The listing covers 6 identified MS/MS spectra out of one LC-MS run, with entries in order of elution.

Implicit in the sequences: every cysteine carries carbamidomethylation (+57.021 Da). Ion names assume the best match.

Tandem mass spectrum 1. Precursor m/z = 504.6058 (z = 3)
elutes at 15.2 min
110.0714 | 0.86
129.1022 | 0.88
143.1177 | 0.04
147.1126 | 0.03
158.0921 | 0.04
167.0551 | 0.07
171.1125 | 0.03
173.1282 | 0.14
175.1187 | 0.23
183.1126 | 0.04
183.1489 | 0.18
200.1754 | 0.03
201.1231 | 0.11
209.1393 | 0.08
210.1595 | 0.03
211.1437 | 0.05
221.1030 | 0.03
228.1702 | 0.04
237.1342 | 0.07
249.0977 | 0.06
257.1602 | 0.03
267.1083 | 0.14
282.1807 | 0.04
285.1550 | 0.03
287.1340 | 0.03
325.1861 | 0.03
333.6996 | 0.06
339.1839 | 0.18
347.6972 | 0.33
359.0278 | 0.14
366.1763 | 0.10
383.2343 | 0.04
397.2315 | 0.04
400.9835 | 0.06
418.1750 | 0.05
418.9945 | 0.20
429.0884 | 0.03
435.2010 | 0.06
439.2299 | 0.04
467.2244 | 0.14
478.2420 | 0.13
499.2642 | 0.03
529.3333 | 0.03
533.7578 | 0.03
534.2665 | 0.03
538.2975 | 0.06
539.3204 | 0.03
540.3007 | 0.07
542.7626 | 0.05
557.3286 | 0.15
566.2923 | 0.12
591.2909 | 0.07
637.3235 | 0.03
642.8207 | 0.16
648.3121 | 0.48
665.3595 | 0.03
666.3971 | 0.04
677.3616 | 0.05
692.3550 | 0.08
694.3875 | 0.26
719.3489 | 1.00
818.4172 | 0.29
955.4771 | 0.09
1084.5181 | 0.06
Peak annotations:
175.1187,y1
435.2010,y3
534.2665,y4
591.2909,y5
648.3121,y6
719.3489,y7
818.4172,y8
955.4771,y9
478.2420,y9++
1084.5181,y10
542.7626,y10++
642.8207,y12++
692.3550,y13++
228.1702,b2
557.3286,b5
694.3875,b6
347.6972,b6++
397.2315,b7++
158.0921,y1-NH3
287.1340,y2-NH3
418.1750,y3-NH3
533.7578,y10-H2O++
210.1595,b2-H2O
211.1437,b2-NH3
539.3204,b5-H2O
540.3007,b5-NH3
677.3616,b6-NH3
339.1839,b6-NH3++
200.1754,a2
529.3333,a5
666.3971,a6
143.1177,internal-VA-CO
171.1125,internal-VA
173.1282,internal-VT-CO
183.1126,internal-VT-H2O
201.1231,internal-VT
209.1393,internal-HV-CO
237.1342,internal-HV
249.0977,internal-EH-H2O
267.1083,internal-EH
285.1550,internal-VAGG
366.1763,internal-VEH
467.2244,internal-TVEH
110.0714,immonium H
Possible sequences:
- KVTVEHVAGGVMER | very high
Modified residues: none | Calculated monoisotopic mass: 1510.7926 Da | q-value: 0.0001 | Taxon: Roseburia intestinalis | Residues whose order the peaks leave open: T3-V4, M12-E13

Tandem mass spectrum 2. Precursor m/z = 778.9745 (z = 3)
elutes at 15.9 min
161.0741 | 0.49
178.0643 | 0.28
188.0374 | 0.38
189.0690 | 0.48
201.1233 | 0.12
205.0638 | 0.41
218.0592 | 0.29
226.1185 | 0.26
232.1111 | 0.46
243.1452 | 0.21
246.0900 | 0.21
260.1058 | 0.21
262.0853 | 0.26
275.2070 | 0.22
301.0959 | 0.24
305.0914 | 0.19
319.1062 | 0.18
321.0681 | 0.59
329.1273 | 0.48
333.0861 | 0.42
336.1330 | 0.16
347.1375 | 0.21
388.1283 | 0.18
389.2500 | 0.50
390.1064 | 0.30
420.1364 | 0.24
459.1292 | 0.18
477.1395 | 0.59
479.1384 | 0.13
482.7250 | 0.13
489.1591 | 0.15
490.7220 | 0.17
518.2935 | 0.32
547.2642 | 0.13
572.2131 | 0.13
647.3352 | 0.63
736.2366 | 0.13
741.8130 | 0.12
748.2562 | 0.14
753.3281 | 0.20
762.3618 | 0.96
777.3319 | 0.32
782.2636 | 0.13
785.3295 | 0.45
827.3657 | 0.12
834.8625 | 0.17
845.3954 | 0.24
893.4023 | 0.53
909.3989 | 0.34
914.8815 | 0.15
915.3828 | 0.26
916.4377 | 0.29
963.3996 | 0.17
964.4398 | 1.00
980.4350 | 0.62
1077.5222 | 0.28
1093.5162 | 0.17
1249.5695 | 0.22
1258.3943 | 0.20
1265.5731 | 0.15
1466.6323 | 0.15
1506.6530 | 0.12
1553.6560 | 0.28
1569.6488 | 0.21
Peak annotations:
275.2070,y2
389.2500,y3
518.2935,y4
647.3352,y5
762.3618,y6
909.3989,y7
980.4350,y8
490.7220,y8++
1093.5162,y9
547.2642,y9++
1265.5731,y11
741.8130,y13++
1569.6488,y14
785.3295,y14++
834.8625,y15++
914.8815,y16++
189.0690,b2
246.0900,b3
347.1375,b4
845.3954,y7-CH4SO
916.4377,y8-CH4SO
963.3996,y8-NH3
753.3281,y14-CH4SO++
329.1273,b4-H2O
489.1591,b5-H2O
748.2562,b7-H2O
161.0741,a2
218.0592,internal-GC
232.1111,internal-CV-CO
243.1452,internal-NK
260.1058,internal-CV
262.0853,internal-TC
301.0959,internal-GTC-H2O
305.0914,internal-SGC
319.1062,internal-GTC
321.0681,internal-CC
333.0861,internal-CGD
390.1064,internal-GCGD
420.1364,internal-CCV
479.1384,internal-GTCC
915.3828,y16++ isotope
Possible sequences:
- GMGTCCVSGCGDIAM[Oxidation]DEENKK | very high
Modified residues: oxidation on M15 | Calculated monoisotopic mass: 2333.9055 Da | Taxon: Roseburia intestinalis | Residues whose order the peaks leave open: G1-M2, G9-C10, G11-D12

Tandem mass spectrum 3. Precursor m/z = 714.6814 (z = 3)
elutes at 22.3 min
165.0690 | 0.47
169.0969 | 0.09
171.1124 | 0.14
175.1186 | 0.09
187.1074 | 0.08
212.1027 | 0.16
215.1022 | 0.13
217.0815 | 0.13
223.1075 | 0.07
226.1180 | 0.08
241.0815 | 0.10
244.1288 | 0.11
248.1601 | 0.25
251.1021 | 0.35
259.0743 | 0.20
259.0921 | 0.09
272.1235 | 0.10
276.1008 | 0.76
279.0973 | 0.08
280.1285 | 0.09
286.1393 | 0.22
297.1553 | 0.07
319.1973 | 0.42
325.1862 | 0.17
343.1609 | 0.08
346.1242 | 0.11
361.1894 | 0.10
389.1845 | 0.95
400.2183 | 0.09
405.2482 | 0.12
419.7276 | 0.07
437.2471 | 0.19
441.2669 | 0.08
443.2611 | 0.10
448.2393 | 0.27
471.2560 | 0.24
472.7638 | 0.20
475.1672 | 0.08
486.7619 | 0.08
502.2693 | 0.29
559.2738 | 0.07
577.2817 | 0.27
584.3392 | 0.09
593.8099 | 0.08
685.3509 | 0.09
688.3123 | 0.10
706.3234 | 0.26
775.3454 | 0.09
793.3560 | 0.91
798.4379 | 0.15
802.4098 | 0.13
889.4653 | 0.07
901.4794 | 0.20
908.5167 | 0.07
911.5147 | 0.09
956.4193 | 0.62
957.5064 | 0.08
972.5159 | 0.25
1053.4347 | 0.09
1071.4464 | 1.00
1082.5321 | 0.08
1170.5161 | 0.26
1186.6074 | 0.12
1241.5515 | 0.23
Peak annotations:
248.1601,y2
319.1973,y3
448.2393,y4
577.2817,y5
706.3234,y6
793.3560,y7
956.4193,y8
1071.4464,y9
1170.5161,y10
1241.5515,y11
276.1008,b2
389.1845,b3
502.2693,b4
802.4098,b7
901.4794,b8
972.5159,b9
486.7619,b9++
1186.6074,b11
593.8099,b11++
559.2738,y5-H2O
688.3123,y6-H2O
775.3454,y7-H2O
1053.4347,y9-H2O
212.1027,b2-CH4SO
259.0743,b2-NH3
325.1862,b3-CH4SO
908.5167,b9-CH4SO
361.1894,a3
171.1124,internal-VA
187.1074,internal-VD-CO
215.1022,internal-VD
217.0815,internal-SE
223.1075,internal-YS-CO
241.0815,internal-EE-H2O
244.1288,internal-KD
251.1021,internal-YS
259.0921,internal-EE
272.1235,internal-DGV
279.0973,internal-DY
286.1393,internal-AVD
343.1609,internal-DGVA
346.1242,internal-SEE
400.2183,internal-KDGV
475.1672,internal-SEEE
Possible sequences:
- M[Oxidation]QIIKDGVAVDYSEEEATK | very high
Modified residues: oxidation on M1 | Calculated monoisotopic mass: 2141.0198 Da | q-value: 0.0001 | Taxon: Roseburia intestinalis | Residues whose order the peaks leave open: M1-Q2, K5-G7, T18-K19

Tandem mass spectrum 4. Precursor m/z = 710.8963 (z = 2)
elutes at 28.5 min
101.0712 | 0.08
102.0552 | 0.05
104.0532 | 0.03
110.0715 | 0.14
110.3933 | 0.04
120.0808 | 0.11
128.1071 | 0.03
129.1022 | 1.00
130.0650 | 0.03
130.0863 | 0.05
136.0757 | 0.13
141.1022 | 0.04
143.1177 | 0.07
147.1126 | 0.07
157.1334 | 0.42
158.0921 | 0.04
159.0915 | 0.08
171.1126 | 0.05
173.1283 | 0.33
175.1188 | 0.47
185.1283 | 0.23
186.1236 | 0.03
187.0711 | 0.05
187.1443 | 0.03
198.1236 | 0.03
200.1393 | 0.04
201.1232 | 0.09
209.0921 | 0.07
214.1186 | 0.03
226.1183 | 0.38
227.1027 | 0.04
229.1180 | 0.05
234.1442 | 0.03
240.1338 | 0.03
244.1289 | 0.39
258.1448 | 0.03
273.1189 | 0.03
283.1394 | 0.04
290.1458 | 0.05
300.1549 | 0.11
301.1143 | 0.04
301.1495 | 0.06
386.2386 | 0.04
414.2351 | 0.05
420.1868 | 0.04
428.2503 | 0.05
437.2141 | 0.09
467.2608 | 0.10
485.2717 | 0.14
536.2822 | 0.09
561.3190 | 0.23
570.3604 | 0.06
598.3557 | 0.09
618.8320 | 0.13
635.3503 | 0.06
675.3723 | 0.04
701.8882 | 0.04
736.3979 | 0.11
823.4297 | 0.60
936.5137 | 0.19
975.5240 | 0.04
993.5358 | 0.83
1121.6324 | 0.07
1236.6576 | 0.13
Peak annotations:
175.1188,y1
290.1458,y2
437.2141,y3
536.2822,y4
635.3503,y5
736.3979,y6
823.4297,y7
936.5137,y8
993.5358,y9
1121.6324,y10
561.3190,y10++
1236.6576,y11
618.8320,y11++
675.3723,y12++
185.1283,b2
300.1549,b3
428.2503,b4
485.2717,b5
598.3557,b6
158.0921,y1-NH3
273.1189,y2-NH3
420.1868,y3-NH3
975.5240,y9-H2O
467.2608,b5-H2O
157.1334,a2
570.3604,a6
701.8882,precursor-H2O++
143.1177,internal-GI-CO
171.1126,internal-GI
173.1283,internal-IS-CO
186.1236,internal-KG
201.1232,internal-IS
229.1180,internal-LD
240.1338,internal-GIS-H2O
244.1289,internal-DK
258.1448,internal-GIS
301.1495,internal-DKG
386.2386,internal-KGIS
414.2351,internal-LDKG
120.0808,immonium F
Possible sequences:
- ALDKGISTVVFDR | very high
Modified residues: none | Calculated monoisotopic mass: 1419.7722 Da | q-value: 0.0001 | Taxon: Roseburia intestinalis | Residues whose order the peaks leave open: none

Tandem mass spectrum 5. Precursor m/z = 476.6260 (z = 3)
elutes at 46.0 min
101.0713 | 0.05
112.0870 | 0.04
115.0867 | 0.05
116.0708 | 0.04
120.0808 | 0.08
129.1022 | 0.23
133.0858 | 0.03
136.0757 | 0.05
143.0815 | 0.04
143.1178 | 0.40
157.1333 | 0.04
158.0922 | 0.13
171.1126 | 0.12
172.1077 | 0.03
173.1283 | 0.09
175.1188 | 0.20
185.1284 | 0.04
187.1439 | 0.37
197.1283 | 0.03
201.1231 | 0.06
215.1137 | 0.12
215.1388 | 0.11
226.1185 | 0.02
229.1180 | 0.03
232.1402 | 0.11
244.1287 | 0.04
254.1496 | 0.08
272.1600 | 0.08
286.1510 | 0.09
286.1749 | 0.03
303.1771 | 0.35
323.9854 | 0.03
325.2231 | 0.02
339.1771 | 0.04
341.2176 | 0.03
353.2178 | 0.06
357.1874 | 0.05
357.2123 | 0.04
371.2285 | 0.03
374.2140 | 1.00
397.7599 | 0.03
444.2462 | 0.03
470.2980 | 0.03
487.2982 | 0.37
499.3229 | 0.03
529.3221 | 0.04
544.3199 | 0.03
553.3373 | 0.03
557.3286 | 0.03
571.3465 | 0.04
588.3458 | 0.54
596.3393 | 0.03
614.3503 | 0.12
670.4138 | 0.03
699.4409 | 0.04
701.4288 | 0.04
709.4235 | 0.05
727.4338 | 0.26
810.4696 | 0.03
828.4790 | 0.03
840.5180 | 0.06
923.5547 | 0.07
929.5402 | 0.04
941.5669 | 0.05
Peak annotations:
175.1188,y1
232.1402,y2
303.1771,y3
374.2140,y4
487.2982,y5
588.3458,y6
701.4288,y7
929.5402,y9
529.3221,y10++
171.1126,b2
272.1600,b3
371.2285,b4
499.3229,b5
614.3503,b6
727.4338,b7
840.5180,b8
941.5669,b9
158.0922,y1-NH3
215.1137,y2-NH3
286.1510,y3-NH3
357.1874,y4-NH3
254.1496,b3-H2O
353.2178,b4-H2O
596.3393,b6-H2O
709.4235,b7-H2O
923.5547,b9-H2O
143.1178,a2
699.4409,a7
115.0867,internal-AA-CO
143.0815,internal-AA
157.1333,internal-IA-CO
173.1283,internal-TV-CO
185.1284,internal-IA
187.1439,internal-LT-CO
197.1283,internal-LT-H2O
201.1231,internal-TV
215.1388,internal-LT
229.1180,internal-DL
244.1287,internal-KD
286.1749,internal-TIA
357.2123,internal-KDL
444.2462,internal-TVKD
470.2980,internal-KDLI
112.0870,immonium R-NH3
Possible sequences:
- GLTVKDLITIAAGR | very high
Modified residues: none | Calculated monoisotopic mass: 1426.8508 Da | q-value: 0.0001 | Taxon: Roseburia intestinalis | Residues whose order the peaks leave open: G1-L2

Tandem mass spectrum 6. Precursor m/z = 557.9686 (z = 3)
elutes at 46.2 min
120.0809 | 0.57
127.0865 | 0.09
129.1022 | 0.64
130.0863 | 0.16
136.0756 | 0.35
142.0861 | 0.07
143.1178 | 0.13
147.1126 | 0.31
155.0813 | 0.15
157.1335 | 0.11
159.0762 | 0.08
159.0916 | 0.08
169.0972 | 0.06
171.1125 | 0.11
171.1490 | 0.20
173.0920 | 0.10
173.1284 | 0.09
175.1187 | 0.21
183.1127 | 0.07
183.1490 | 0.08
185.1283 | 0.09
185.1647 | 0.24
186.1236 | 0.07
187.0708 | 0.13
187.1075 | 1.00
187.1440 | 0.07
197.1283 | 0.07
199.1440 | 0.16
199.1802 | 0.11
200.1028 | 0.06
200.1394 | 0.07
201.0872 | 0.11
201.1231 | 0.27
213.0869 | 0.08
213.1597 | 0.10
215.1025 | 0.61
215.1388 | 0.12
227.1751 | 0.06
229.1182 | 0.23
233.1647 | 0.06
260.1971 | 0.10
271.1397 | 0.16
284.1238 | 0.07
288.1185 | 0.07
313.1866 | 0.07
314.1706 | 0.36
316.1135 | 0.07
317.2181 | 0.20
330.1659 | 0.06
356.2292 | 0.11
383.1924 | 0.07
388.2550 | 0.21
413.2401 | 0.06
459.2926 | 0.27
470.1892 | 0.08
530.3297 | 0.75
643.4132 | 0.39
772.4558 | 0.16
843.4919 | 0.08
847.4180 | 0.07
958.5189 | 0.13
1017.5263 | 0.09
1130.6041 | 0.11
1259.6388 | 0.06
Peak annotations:
147.1126,y1
260.1971,y2
317.2181,y3
388.2550,y4
459.2926,y5
530.3297,y6
643.4132,y7
772.4558,y8
843.4919,y9
958.5189,y10
1130.6041,y12
1259.6388,y13
215.1025,b2
314.1706,b3
413.2401,b4
129.1022,y1-H2O
130.0863,y1-NH3
187.1075,a2
143.1178,internal-GI-CO
155.0813,internal-TA-H2O
157.1335,internal-IA-CO
159.0762,internal-AD-CO
171.1125,internal-GI
171.1490,internal-VV-CO
173.0920,internal-TA
185.1283,internal-IA
187.0708,internal-AD
199.1440,internal-VV
200.1028,internal-AAG
201.0872,internal-AE
201.1231,internal-VE-CO
229.1182,internal-VE
271.1397,internal-AAAG
288.1185,internal-TAD
313.1866,internal-AAGI
316.1135,internal-DAE
330.1659,internal-VET
Possible sequences:
- DVVVETADAEIAAAGIK | very high
Modified residues: none | Calculated monoisotopic mass: 1670.8727 Da | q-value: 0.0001 | Taxon: Roseburia intestinalis | Residues whose order the peaks leave open: D1-V2, T6-A7

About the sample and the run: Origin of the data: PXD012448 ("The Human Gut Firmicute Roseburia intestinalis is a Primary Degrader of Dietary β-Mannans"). Source species: Roseburia intestinalis L1-82. Proteolysis: trypsin. Instrument: Q Exactive (fragmentation by HCD).